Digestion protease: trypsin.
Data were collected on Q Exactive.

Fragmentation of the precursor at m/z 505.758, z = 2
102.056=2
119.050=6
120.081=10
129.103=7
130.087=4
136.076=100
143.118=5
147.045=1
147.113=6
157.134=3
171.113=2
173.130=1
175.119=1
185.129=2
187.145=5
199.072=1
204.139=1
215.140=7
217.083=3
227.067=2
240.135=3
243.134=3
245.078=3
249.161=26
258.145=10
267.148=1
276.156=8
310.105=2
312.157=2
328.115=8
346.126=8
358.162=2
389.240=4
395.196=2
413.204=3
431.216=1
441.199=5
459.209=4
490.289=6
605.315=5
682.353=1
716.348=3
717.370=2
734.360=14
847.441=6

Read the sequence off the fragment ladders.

Precursor m/z = 505.758, charge = 2+, neutral mass = 1009.501 Da.

Starting from water plus a proton (19.018), the y series reads from the C-terminus:
y1 147.113: +128.095 = K
y2 276.156: +129.043 = E
y3 389.240: +113.084 = L/I
y4 490.289: +101.049 = T
y5 605.315: +115.026 = D
y6 734.360: +129.045 = E
y7 847.441: +113.081 = L/I
Step from the final y ion to the whole peptide (MH+): 163.07 = Y

The matched peptide is YLEDTLEK, calculated mass 1009.497 Da. Caveat: nothing in these steps tells L from I.

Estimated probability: 99%
Identified fragments: immonium E = 102.056, y1-H2O = 129.103, y1-NH3 = 130.087, immonium Y = 136.076, y1 = 147.113, int TL-CO = 187.145, int DT-H2O = 199.072, int TL = 215.140, int DT = 217.083, int ED-H2O = 227.067, int LE = 243.134, int ED = 245.078, a2 = 249.161, y2-H2O = 258.145, y2 = 276.156, int EDT-H2O = 328.115, int EDT = 346.126, int LED = 358.162, y3 = 389.240, int LEDT = 459.209, y4 = 490.289, y5 = 605.315, y6-H2O = 716.348, y6 = 734.360, y7 = 847.441